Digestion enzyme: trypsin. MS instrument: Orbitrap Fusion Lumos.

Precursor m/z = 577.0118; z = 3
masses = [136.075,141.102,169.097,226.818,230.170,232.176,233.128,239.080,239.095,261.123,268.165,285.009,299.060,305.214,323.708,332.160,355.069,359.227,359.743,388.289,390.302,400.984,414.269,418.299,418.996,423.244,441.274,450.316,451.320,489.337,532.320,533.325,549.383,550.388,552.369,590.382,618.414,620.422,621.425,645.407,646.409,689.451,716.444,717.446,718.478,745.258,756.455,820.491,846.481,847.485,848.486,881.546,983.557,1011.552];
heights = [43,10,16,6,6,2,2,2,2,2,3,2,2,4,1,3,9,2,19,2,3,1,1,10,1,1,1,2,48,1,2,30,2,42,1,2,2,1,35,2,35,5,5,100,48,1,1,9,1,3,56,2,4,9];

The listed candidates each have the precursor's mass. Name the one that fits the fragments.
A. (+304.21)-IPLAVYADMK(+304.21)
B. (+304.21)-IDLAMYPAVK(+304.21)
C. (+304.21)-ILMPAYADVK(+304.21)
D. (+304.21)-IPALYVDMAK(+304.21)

(+304.21)-IDLAMYPAVK(+304.21), candidate B.

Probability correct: 99%
Peak identities: {"b4": 717.446, "b5": 848.486, "y4": 718.478, "y1": 451.320, "immonium Y": 136.075, "y2": 550.388, "b3": 646.409, "y3": 621.425, "b2": 533.325, "y4²⁺": 359.743, "internal-PA": 169.097, "internal-PA-CO": 141.102, "b1": 418.299, "b6": 1011.552, "a5": 820.491, "a4": 689.451, "tag ion": 305.214, "a6": 983.557, "a1": 390.302, "internal-PAV": 268.165, "internal-YPA": 332.160, "internal-YP": 261.123, "a3": 618.414, "y5": 881.546, "internal-YP-CO": 233.128, "y5²⁺": 441.274}